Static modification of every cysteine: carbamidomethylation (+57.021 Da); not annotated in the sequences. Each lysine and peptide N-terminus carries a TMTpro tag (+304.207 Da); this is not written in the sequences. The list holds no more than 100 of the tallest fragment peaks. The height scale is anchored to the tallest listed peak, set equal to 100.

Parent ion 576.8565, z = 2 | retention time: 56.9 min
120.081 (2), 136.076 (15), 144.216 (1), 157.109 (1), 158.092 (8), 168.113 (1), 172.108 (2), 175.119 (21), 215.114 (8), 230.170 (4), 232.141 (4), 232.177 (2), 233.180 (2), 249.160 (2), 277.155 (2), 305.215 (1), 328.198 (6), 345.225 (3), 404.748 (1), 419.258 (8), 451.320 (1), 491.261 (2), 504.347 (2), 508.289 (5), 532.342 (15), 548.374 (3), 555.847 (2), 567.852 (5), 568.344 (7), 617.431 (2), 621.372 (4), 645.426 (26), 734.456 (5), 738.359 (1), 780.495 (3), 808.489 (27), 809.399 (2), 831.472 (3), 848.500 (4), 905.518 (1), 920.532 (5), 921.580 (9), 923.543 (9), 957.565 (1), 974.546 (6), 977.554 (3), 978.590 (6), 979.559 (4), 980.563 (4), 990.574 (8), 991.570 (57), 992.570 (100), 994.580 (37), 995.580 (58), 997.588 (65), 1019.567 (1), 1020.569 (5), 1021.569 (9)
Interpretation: NLLYLGR
Match confidence: firm
Other possibilities: n/a
PTMs: only the fixed ones
Elemental formula: C47[13C]7H90N12[15N]2O13
Share of listed intensity explained: 32%
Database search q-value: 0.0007
Protein match: Electron transfer flavoprotein regulatory factor 1 (Etfrf1, Q91V16)
Protein positions: 15-21
Protein's organism: Mus musculus
Measured neutral mass: 1151.698 Da
Residues the ladder does not order: none
What each peak is: 136.076 imm(Y), 157.109 y_1-18, 158.092 y_1-17, 175.119 y_1, 215.114 y_2-17, 232.141 y_2, 305.215 whole tag, 328.198 y_3-17, 345.225 y_3, 419.258 b_1, 491.261 y_4-17, 504.347 a_2, 508.289 y_4, 532.342 b_2, 567.852 precursor-18^2, 568.344 precursor-17^2, 617.431 a_3, 621.372 y_5, 645.426 b_3, 734.456 y_6, 780.495 a_4, 808.489 b_4, 921.580 b_5, 978.590 b_6

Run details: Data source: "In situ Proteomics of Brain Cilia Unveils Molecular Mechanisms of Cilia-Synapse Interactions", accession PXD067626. Origin (species): Mus musculus. Sample details: extract: streptavidin-enriched biotinylated proteins; fraction: fraction 10. Enzymatic digestion was performed using trypsin. Precursor fragmentation: HCD.